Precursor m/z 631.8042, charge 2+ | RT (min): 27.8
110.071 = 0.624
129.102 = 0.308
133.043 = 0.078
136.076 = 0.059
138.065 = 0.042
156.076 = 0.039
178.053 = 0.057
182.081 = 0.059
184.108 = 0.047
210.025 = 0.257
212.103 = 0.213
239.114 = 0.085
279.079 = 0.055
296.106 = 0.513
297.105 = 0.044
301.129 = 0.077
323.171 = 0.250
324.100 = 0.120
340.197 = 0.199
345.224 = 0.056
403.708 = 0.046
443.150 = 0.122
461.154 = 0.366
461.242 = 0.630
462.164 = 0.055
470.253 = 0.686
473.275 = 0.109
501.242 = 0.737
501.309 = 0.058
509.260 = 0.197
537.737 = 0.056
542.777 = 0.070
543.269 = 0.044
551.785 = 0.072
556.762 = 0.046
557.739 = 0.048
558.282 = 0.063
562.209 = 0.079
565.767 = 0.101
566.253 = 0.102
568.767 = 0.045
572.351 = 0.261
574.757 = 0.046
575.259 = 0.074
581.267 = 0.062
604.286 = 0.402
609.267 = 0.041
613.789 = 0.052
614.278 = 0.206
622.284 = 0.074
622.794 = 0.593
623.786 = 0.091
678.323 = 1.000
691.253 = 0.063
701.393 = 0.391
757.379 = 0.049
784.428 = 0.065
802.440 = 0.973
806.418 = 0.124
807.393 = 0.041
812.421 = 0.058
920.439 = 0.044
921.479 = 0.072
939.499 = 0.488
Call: C[Carbamidomethyl]YHTEVQRGL
Probability: 0.90
Mods: carbamidomethylation on C1
Elemental formula: C53H83N17O17S
Error: +5.1 ppm
Intensity explained: 47%
Protein: Choline dehydrogenase, mitochondrial (CHDH, Q8NE62)
Location: 106-115
Observed mass: 1261.594 Da
Annotation: [(110.07, "H immonium"), (133.04, "a1"), (136.08, "Y immonium"), (239.11, "int(HT)"), (296.11, "a2"), (301.13, "int(YH)"), (324.10, "b2"), (345.22, "y3"), (443.15, "b3-H2O"), (470.25, "y8²⁺"), (537.74, "b8²⁺"), (542.78, "y9-H2O²⁺"), (543.27, "y9-NH3²⁺"), (551.79, "y9²⁺"), (557.74, "b9-NH3²⁺"), (562.21, "b4"), (566.25, "b9²⁺"), (572.35, "y5"), (622.79, "precursor-H2O²⁺"), (691.25, "b5"), (701.39, "y6"), (784.43, "y7-H2O"), (802.44, "y7"), (939.50, "y8")]

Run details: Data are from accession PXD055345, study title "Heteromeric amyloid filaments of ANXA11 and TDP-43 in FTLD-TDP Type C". Source organism: Homo sapiens. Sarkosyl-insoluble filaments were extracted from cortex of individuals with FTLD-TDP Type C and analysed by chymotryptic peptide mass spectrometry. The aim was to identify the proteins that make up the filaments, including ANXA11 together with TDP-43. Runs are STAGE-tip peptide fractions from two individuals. The sample: material: prefrontal cortex, sarkosyl-insoluble filament extract; clinical group: FTLD-TDP type C; extract: sarkosyl-insoluble, chymotrypsin digest; fraction: 2. Proteins were cut into peptides with chymotrypsin. The measurements used Q Exactive Plus as the mass spectrometer and HCD for fragmentation.